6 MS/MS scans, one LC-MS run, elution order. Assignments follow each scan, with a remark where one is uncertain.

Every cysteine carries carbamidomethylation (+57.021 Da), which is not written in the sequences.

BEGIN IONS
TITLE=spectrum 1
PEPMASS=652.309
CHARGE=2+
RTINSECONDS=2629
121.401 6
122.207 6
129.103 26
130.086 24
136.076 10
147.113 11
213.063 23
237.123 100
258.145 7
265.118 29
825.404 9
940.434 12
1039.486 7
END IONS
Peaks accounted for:
- 147.113: y1 +K
- 825.404: y8
- 940.434: y9 +D
- 1039.486: y10 +V
- 265.118: b2 +TY
- 129.103: y1-18
- 130.086: y1-17
- 237.123: a2
- 136.076: immonium Y
Sequences that fit:
- TYVDGANTALEK, carrying a sodium ion in place of a proton (+21.982 Da) at an undetermined site	40%
- anything else	60%
Measured neutral mass: 1302.603 Da

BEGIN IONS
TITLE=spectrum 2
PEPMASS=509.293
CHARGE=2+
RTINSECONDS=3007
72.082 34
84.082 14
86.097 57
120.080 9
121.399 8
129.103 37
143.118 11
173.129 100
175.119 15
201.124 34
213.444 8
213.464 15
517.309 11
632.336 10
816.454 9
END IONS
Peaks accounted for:
- 175.119: y1 +R
- 517.309: y5
- 632.336: y6 +D
- 816.454: y8 +LA
- 201.124: b2 +TV
- 173.129: a2
- 72.082: immonium V
- 86.097: immonium L/I
Sequences that fit:
- TVLADAVTAR at M+1	80%
- anything else	20%
Measured neutral mass: 1016.571 Da (M+1 peak)

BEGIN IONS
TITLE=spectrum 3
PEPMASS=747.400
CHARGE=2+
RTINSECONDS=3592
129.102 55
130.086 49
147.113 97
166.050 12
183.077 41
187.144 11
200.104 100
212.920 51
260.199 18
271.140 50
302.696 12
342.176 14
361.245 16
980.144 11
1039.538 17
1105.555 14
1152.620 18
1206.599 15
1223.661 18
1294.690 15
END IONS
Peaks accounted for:
- 147.113: y1 +K
- 260.199: y2 +L
- 361.245: y3 +T
- 1039.538: y10
- 1152.620: y11 +L
- 1223.661: y12 +A
- 1294.690: y13 +A
- 200.104: b2 +AQ
- 271.140: b3 +A
- 342.176: b4 +A
- 129.102: y1-18
- 130.086: y1-17
- 183.077: b2-17
Sequences that fit:
- AQAALQEAGATVTLK and a sodium ion in place of a proton (+21.982 Da), position not fixed by the fragments	90%
Measured neutral mass: 1492.785 Da

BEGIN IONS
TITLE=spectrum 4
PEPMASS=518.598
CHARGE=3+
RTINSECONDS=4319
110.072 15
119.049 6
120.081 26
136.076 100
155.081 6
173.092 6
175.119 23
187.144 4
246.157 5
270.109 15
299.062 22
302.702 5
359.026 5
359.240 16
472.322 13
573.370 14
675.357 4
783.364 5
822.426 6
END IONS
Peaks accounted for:
- 175.119: y1 +R
- 246.157: y2 +A
- 359.240: y3 +I
- 472.322: y4 +L
- 573.370: y5 +T
- 155.081: internal TA-18
- 173.092: internal TA
- 110.072: immonium H
- 120.081: immonium F
- 136.076: immonium Y
Sequences that fit:
- ESGHTASFYTLIAR at M+1	90%
Share of listed intensity explained: 75%; Measured neutral mass: 1552.772 Da (M+1 peak); Order taken from the database: E1-Y9

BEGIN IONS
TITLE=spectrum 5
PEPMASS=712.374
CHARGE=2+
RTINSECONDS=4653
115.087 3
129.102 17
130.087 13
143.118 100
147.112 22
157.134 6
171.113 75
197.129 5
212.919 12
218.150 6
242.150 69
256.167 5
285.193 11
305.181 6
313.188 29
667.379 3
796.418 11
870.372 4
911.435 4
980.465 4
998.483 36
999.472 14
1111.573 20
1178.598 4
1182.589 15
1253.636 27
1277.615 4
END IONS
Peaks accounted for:
- 147.112: y1 +K
- 218.150: y2 +A
- 305.181: y3 +S
- 796.418: y7
- 911.435: y8 +D
- 998.483: y9 +S
- 1111.573: y10 +I
- 1182.589: y11 +A
- 1253.636: y12 +A
- 171.113: b2 +AV
- 242.150: b3 +A
- 313.188: b4 +A
- 129.102: y1-18
- 130.087: y1-17
- 980.465: y9-18
- 143.118: a2
- 285.193: a4
- 256.167: internal AAI
Sequences that fit:
- AVAAISDELLNSAK with a sodium ion in place of a proton (+21.982 Da); the site is not settled	90%
Measured neutral mass: 1422.733 Da

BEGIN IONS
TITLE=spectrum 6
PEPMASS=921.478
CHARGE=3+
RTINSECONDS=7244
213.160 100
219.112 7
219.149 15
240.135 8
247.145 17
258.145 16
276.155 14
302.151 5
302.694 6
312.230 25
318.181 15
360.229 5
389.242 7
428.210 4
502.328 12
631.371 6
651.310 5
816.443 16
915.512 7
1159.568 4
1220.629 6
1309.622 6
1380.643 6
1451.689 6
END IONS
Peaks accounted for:
- 276.155: y2 +EK
- 389.242: y3 +I
- 502.328: y4 +L
- 816.443: y8
- 915.512: y9 +V
- 1309.622: y13
- 1380.643: y14 +A
- 1451.689: y15 +A
- 213.160: b2 +VI
- 312.230: b3 +V
- 631.371: b6 +FAT
- 258.145: y2-18
- 219.112: internal FA
- 219.149: internal VF-28
- 240.135: internal PAA
- 247.145: internal VF
- 318.181: internal VFA
- 360.229: internal IVF
Sequences that fit:
- VIVFATGPAAEAAIAAGADEVGGAELIEK and a sodium ion in place of a proton (+21.982 Da), position not fixed by the fragments	40%
- anything else	60%
Measured neutral mass: 2761.412 Da

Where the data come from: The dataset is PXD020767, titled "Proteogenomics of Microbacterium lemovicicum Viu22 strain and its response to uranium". The sample under study is from Microbacterium sp. LEw-1055. Experimental condition: strain: Viu22. Proteolysis: trypsin. Recorded on Q Exactive HF.